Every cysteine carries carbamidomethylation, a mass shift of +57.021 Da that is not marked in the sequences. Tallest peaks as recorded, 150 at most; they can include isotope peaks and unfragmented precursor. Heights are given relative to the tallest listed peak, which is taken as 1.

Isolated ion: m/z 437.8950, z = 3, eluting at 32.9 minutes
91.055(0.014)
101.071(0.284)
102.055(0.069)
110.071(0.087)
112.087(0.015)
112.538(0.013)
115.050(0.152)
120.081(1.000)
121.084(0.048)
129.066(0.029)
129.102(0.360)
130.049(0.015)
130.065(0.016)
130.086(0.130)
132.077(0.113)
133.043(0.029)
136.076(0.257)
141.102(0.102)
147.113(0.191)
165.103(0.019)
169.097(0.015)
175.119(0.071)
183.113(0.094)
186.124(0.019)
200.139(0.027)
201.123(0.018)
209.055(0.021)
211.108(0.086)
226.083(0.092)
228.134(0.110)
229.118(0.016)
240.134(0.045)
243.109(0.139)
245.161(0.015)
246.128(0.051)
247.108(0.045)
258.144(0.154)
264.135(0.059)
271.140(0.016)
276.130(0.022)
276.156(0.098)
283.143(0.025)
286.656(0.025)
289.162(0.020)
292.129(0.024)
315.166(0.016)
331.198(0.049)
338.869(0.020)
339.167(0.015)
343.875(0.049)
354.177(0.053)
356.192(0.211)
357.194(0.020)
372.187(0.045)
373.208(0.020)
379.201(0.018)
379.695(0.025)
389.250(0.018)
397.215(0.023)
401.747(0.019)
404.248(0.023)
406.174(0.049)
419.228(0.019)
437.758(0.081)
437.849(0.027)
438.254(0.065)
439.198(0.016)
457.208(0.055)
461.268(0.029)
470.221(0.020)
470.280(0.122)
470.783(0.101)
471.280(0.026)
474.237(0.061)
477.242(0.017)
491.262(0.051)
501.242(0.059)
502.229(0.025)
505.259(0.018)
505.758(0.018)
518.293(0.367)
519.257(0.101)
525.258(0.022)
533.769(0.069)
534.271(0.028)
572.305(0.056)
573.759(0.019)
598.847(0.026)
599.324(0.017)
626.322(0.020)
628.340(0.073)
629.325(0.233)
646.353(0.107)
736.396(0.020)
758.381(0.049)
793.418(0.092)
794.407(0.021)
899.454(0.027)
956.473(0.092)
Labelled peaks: 147.113 y1 +K, 276.156 y2 +E, 518.293 y3 +K(gg), 646.353 y4 +Q, 793.418 y5 +F, 397.215 y5(2+), 956.473 y6 +Y, 228.134 b2 +LN, 356.192 b3 +Q, 519.257 b4 +Y, 129.102 y1-18, 130.086 y1-17, 258.144 y2-18, 628.340 y4-18, 629.325 y4-17, 315.166 y4-17(2+), 533.769 y7-18(2+), 211.108 b2-17, 339.167 b3-17, 501.242 b4-18, 502.229 b4-17, 200.139 a2, 491.262 a4, 243.109 int. NQ, 264.135 int. QY-28, 292.129 int. QY, 354.177 int. K(gg)E-18, 372.187 int. K(gg)E, 406.174 int. NQY, 439.198 int. QYF, 101.071 Q immonium, 102.055 E immonium, 120.081 F immonium, 136.076 Y immonium, 121.084 F immonium M+1, 357.194 b3 M+1, 534.271 y7-18(2+) M+1
Peptide matches:
- LNQYFQK(gg)EK 99%
Modified residues: a diglycine remnant of ubiquitin on K7
Chemical formula: C59H90N16O18
Monoisotopic mass: 1310.6619 Da
Explained intensity: 67%
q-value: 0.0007
Organism: Mus musculus
Order not fixed by the main ion series: L1-N2

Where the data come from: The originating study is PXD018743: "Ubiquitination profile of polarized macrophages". The specimen is from Mus musculus. Sample conditions: material: macrophages; treatment: lipopolysaccharide; extract: K-ε-GG ubiquitin remnant peptide enrichment. Digestion was done with trypsin. Fragmentation was carried out by HCD, with Q Exactive as the instrument.